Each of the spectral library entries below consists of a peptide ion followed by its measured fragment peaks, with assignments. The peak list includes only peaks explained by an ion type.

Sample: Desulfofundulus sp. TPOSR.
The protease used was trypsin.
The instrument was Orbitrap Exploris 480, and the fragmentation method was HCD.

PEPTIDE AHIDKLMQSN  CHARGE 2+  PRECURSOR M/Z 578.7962
101.072: 3% "Q immonium", 104.053: 12% "M immonium", 110.072: 10% "H immonium", 133.062: 18% "y1+",
181.109: 20% "a2+", 203.067: 7% "y2-NH3+", 209.104: 100% "b2+", 220.094: 17% "y2+",
223.158: 3% "internal HI-CO", 251.152: 3% "internal HI", 260.107: 6% "internal MQ", 322.189: 20% "b3+",
330.144: 5% "y3-H2O+", 331.123: 5% "y3-NH3+", 348.153: 4% "y3+", 357.216: 3% "internal IDK",
437.217: 7% "b4+", 462.172: 3% "y4-NH3+", 469.251: 3% "b8++", 470.300: 7% "internal IDKL",
479.195: 5% "y4+", 488.258: 3% "internal DKLM", 503.764: 3% "b9-H2O++", 512.769: 4% "b9++",
534.764: 11% "y9-NH3++", 543.277: 22% "y9++", 565.313: 5% "b5+", 569.791: 5% "p-H2O++",
570.284: 11% "p-NH3++", 592.277: 3% "y5+", 660.388: 9% "b6-H2O+", 678.401: 9% "b6+",
703.349: 5% "y6-NH3+", 809.436: 10% "b7+", 835.404: 22% "y7+", 931.467: 13% "y8-NH3+",
937.495: 9% "b8+", 948.488: 38% "y8+"
How sure: 0.99

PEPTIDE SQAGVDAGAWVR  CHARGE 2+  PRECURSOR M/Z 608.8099
101.072: 13% "Q immonium", 175.120: 43% "y1+", 199.072: 9% "b2-NH3+", 200.105: 8% "internal AGA",
216.099: 71% "b2+", 287.137: 18% "b3+", 344.158: 8% "b4+", 588.329: 20% "y5+",
659.365: 38% "y6+", 774.395: 73% "y7+", 930.484: 63% "y9+", 1001.522: 100% "y10+"
How sure: 0.99